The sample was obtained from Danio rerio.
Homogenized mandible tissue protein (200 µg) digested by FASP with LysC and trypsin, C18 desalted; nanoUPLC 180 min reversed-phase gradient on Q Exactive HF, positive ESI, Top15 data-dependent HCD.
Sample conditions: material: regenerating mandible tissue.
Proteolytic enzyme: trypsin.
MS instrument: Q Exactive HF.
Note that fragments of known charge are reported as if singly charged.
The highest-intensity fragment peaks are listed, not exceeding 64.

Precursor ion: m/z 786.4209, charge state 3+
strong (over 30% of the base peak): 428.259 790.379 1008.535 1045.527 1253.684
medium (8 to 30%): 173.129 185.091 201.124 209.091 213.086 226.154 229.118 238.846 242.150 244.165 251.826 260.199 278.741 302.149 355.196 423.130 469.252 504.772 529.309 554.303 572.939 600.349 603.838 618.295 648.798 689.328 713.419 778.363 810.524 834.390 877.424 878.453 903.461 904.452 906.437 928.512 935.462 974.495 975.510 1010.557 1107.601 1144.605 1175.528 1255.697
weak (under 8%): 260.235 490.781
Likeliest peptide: C(cam)DFIGSLIVVPDISQLATPGVR 0.90
Modified residues: carbamidomethylation on C1
Theoretical neutral mass: 2356.2461 Da
Mass error: -2.2 ppm
Matched intensity: 25%
Backbone bonds with an ion: 8 of 21
Protein match: DNA replication licensing factor MCM6 (mcm6, A3KMS0)
Neutral mass: 2356.241 Da
Ion assignments: 428.259 (y4); 529.309 (y5); 600.349 (y6); 713.419 (y7); 928.512 (y9); 1253.684 (y12); 423.130 (b3); 906.437 (b8); 355.196 (TPGV internal)